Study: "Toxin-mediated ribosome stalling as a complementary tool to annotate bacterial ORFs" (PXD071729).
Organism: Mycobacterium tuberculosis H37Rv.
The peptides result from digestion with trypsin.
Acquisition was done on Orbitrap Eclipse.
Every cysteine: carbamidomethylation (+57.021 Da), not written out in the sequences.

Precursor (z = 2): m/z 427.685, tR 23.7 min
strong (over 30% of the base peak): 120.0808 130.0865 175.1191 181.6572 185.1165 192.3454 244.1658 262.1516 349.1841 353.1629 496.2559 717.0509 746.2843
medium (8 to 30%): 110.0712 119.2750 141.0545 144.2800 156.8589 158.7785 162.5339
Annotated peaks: 175.1191 y1, 349.1841 y3, 496.2559 y4, 120.0808 immonium F, 262.1516 y2
ID: QDDFSSR [95%]
Mods: none
Molecular formula: C34H51N11O15
Theoretical neutral mass: 853.3566 Da
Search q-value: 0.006
Protein: Phosphatidylglycerol--prolipoprotein diacylglyceryl transferase (lgt, P9WK93)
Position in protein: 450-456
Taxon: Mycobacterium tuberculosis
Order taken from the database: Q1-D3